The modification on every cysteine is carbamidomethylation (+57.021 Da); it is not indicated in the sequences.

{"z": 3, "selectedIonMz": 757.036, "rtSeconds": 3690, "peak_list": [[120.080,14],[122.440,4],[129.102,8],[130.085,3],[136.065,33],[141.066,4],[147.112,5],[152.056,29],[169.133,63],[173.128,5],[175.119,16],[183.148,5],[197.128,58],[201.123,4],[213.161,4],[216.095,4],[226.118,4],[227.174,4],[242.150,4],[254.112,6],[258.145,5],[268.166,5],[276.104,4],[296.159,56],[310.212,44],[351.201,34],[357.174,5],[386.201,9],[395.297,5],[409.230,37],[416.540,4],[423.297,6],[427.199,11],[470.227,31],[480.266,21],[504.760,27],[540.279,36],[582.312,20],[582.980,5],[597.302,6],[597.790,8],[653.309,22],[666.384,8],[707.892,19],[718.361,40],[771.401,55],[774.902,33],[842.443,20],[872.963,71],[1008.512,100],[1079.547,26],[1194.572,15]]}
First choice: [Gln->pyro-Glu]-QALMPVILQDAPS[Phospho]APGHAPHR [0.99]
Elemental formula: C97H154N29O30PS; Theoretical neutral mass: 2268.0875 Da; Intensity explained: 71%; Cleavages seen: 7 of 20; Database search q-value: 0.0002; Species: Homo sapiens
Fragment matches: 169.133 internal-PV-CO, 175.119 y1, 197.128 internal-PV, 213.161 internal-VI, 226.118 internal-APG, 227.174 internal-IL, 242.150 internal-LQ, 268.166 a3, 296.159 b3, 310.212 internal-PVI, 357.174 internal-LQD, 386.201 y7(2+), 409.230 y3, 423.297 internal-PVIL, 427.199 b4, 480.266 y4, 504.760 y10-H3PO4(2+), 540.279 y11-H3PO4(2+), 597.790 y12-H3PO4(2+), 666.384 internal-PVILQD, 718.361 y14-H3PO4(2+), 771.401 y7, 774.902 y15-H3PO4(2+), 842.443 y8, 872.963 y17-H3PO4(2+), 1008.512 y10-H3PO4, 1194.572 y12-H3PO4

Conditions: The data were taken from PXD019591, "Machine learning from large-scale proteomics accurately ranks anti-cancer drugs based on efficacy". The material is from Homo sapiens. enzyme=trypsin. MS/MS acquired on Q Exactive Plus.